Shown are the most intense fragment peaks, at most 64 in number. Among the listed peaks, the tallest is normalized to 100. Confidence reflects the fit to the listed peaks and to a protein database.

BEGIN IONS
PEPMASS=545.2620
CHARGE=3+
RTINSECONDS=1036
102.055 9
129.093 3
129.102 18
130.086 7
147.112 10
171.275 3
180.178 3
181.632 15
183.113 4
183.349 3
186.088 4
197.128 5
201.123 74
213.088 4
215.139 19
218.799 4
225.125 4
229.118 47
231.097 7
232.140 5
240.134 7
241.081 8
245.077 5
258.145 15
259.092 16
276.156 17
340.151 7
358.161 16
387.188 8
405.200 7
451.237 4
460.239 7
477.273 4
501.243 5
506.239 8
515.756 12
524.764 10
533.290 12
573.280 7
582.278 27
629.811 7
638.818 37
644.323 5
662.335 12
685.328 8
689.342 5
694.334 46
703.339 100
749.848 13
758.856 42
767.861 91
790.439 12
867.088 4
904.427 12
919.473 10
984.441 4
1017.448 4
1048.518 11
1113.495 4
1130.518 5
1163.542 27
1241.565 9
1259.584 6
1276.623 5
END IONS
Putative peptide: VEEIDEEKEKEEK [high]
Mods: none
Bond coverage: 12 of 12
Order taken from the database: none
Peaks accounted for:
immonium E 102.055
y1-H2O 129.102
y1-NH3 130.086
y1 147.112
a2 201.123
b2 229.118
int(EE-CO) 231.097
int(EE-H2O) 241.081
int(DE) 245.077
y2-H2O 258.145
int(EE) 259.092
y2 276.156
b3-H2O 340.151
b3 358.161
y3-H2O 387.188
y3 405.200
y7-H2O^2 451.237
y7^2 460.239
y8-H2O^2 515.756
y8^2 524.764
y4 533.290
y9^2 582.278
y10-H2O^2 629.811
y10^2 638.818
y5-H2O 644.323
y5 662.335
y11-H2O^2 694.334
y11^2 703.339
y12-H2O^2 758.856
y12^2 767.861
y6 790.439
y7 919.473
y8 1048.518
y9 1163.542
y10 1276.623

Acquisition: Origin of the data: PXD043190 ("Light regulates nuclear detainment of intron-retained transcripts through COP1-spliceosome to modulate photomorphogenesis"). The sample was obtained from Arabidopsis thaliana. Conditions of this sample: genotype: DCS1 overexpression (YFP tag); treatment: immunoprecipitation bait DCS1 (YFP tag). The enzyme used for digestion was trypsin. Tandem mass spectra were obtained on Orbitrap Fusion by means of HCD fragmentation.